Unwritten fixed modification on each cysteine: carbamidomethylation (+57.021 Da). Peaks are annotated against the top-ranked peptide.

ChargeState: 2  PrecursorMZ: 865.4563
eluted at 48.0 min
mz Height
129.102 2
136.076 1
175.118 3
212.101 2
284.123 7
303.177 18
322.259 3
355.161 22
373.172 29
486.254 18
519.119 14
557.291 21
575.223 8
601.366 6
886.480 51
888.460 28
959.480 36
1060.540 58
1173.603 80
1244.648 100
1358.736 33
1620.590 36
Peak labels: 175.12 (y1), 303.18 (y2), 888.46 (y7), 959.48 (y8), 1060.54 (y9), 1173.60 (y10), 1244.65 (y11), 373.17 (b4), 486.25 (b5), 557.29 (b6), 284.12 (b3-H2O), 355.16 (b4-H2O)
ID: (fo)-TATALALTAVKNEDQR
Confidence: leaning, 80%
Could also be: anything else - doubtful, 20%

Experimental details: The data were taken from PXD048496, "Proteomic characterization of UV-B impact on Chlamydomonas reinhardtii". The sample comes from Chlamydomonas reinhardtii. Cleavage enzyme: trypsin. MS used: Q Exactive HF.